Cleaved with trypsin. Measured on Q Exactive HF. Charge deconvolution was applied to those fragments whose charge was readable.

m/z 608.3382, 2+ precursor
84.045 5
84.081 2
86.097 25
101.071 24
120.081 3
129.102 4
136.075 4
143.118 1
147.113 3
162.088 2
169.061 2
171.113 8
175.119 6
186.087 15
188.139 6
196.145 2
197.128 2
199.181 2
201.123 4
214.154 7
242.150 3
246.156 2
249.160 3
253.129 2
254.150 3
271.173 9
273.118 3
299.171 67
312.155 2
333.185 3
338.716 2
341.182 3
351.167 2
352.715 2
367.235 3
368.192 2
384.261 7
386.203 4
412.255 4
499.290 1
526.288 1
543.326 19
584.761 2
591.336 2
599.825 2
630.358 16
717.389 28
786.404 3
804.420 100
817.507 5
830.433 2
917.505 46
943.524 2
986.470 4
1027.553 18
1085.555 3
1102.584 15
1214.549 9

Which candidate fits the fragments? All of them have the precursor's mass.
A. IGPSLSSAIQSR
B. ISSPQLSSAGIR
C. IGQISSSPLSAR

Answer: C (IGQISSSPLSAR). Matching the b and y ions to the spectrum gives 3 for A, 3 for B and 13 for C.

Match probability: 0.99
Matched peaks: immonium Q-NH3 (84.045); immonium L/I (86.097); immonium Q (101.071); a(2) (143.118); b(2) (171.113); y(1) (175.119); int GQ (186.087); int IS (201.123); int QI-CO (214.154); int QI (242.150); y(2) (246.156); a(3) (271.173); b(3) (299.171); y(3) (333.185); a(4) (384.261); int GQIS (386.203); b(4) (412.255); b(5) (499.290); y(5) (543.326); precursor-NH3²⁺ (599.825); y(6) (630.358); y(7) (717.389); y(8)-H2O (786.404); y(8) (804.420); y(9) (917.505); y(10)-H2O (1027.553); y(11)-NH3 (1085.555); y(11) (1102.584)